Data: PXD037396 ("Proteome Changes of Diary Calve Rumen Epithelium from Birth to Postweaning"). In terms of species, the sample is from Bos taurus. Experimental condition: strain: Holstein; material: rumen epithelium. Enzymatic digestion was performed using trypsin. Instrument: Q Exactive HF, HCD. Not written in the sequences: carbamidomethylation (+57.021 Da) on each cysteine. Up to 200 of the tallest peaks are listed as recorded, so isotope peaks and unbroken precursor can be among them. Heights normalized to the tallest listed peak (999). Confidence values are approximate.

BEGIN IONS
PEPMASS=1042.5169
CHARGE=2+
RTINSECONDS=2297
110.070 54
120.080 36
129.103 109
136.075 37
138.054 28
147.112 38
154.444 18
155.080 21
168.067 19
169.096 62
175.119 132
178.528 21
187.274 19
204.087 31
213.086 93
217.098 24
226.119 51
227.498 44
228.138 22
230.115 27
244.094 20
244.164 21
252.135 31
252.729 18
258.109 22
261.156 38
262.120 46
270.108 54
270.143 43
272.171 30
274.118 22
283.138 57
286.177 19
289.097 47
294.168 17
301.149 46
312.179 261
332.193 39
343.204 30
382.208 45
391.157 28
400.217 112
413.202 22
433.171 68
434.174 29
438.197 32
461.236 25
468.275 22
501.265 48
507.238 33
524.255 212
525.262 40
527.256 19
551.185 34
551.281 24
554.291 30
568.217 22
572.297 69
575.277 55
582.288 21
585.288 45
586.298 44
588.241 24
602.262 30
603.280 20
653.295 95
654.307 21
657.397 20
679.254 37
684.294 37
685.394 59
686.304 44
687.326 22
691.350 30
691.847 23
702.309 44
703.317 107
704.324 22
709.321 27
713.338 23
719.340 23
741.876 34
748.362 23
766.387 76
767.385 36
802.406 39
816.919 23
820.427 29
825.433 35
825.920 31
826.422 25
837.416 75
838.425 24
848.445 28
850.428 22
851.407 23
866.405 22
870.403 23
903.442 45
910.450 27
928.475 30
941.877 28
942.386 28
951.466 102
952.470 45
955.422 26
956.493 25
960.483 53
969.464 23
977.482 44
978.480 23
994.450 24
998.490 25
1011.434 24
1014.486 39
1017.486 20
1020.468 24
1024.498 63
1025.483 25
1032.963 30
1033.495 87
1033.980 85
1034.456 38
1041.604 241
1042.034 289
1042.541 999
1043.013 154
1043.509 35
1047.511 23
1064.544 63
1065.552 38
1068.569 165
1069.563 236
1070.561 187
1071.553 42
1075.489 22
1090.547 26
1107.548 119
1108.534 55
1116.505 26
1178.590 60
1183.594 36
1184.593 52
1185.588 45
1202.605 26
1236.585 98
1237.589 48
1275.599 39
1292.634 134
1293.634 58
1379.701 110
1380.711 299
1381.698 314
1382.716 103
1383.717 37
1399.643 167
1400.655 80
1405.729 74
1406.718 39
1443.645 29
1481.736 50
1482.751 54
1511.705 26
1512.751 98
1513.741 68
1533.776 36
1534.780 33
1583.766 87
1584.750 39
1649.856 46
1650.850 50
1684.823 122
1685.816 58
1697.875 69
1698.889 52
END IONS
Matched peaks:
147.112: y1 +K
261.156: y2 +N
332.193: y3 +A
461.236: y4 +E
575.277: y5 +N
802.406: y7 +VQ
903.442: y8 +T
1107.548: y10 +GF
1236.585: y11 +E
1399.643: y12 +Y
1512.751: y13 +L
1583.766: y14 +A
1684.823: y15 +T
956.493: y17^2 +KV
301.149: b3 +GDK
400.217: b4 +V
501.265: b5 +T
572.297: b6 +A
685.394: b7 +L
848.445: b8 +Y
977.482: b9 +E
1381.698: b13
691.350: b13^2
969.464: b18^2
129.103: y1-18
686.304: y6-17
748.362: y13-17^2
283.138: b3-18
382.208: b4-18
554.291: b6-18
1017.486: b10-17
582.288: b11-18^2
1033.495: p-18^2
286.177: internal-TAL
120.080: F immonium
136.075: Y immonium
691.847: b13^2+i
978.480: b9+i
1237.589: y11+i
1400.655: y12+i
1685.816: y15+i
Proposed peptides:
* GDKVTALYEGFTVQNEANK, probability 99%
Chemical formula: C91H142N24O32; Explained intensity: 24%; Cleavages seen: 16 of 18; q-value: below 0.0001; From protein: Fibrinogen beta chain (FGB, P02676); Taxon: Bos taurus